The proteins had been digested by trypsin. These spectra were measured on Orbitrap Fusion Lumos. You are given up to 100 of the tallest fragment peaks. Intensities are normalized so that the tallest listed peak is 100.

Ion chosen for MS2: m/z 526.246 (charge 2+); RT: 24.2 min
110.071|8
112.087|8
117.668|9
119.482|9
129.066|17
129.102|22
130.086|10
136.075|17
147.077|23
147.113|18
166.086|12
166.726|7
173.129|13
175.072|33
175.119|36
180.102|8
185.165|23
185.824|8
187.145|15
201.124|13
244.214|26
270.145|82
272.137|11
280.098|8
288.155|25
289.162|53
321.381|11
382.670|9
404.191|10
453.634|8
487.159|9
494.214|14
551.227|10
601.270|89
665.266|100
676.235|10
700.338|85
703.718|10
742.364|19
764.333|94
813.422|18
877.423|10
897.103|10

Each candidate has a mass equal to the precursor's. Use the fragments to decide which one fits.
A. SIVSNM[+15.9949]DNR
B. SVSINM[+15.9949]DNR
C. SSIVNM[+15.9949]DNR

C, i.e. SSIVNM[+15.9949]DNR. In terms of matched b and y ions, the counts are 6 for A, 5 for B and 10 for C.

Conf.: confident
Peak identities: [(175.119, "y1"), (289.162, "y2"), (404.191, "y3"), (551.227, "y4"), (665.266, "y5"), (764.333, "y6"), (382.670, "y6 2+"), (877.423, "y7"), (175.072, "b2"), (288.155, "b3"), (272.137, "y2-NH3"), (601.270, "y5-CH4SO"), (700.338, "y6-CH4SO"), (813.422, "y7-CH4SO"), (270.145, "b3-H2O"), (147.077, "a2"), (173.129, "internal SI-CO"), (201.124, "internal SI"), (112.087, "Imm-R-NH3")]